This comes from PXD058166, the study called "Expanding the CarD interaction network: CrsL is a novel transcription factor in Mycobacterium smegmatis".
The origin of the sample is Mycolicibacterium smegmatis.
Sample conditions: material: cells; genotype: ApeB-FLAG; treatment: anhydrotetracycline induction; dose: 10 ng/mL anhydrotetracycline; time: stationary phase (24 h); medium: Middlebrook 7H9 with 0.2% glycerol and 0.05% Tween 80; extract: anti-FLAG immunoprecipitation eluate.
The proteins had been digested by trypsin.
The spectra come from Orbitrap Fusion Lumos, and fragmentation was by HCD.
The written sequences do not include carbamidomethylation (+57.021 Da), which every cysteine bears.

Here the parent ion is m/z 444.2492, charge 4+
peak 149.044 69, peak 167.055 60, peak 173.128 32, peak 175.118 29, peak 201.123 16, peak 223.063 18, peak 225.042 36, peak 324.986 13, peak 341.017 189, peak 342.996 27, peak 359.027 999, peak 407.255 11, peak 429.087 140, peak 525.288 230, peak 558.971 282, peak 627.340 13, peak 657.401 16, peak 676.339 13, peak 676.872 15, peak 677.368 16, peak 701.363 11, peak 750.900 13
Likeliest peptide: VTGFVRDGERVAGVGVR
Assignment confidence: 90%
Alternative assignments: none
PTMs: none | Formula: C76H128N26O23 | Calculated monoisotopic mass: 1772.9646 Da | Precursor error: +1.8 ppm | Order not fixed by the main ion series: G3-E9, V11-G15
Assigned peaks: a2 173.128; y1 175.118; b2 201.123; y8++ 407.255; y15+++ 525.288; y16+++ 558.971; y12-NH3++ 627.340; y7 657.401; y13-NH3++ 676.872; y13-NH3++ isotope 677.368; b15++ 750.900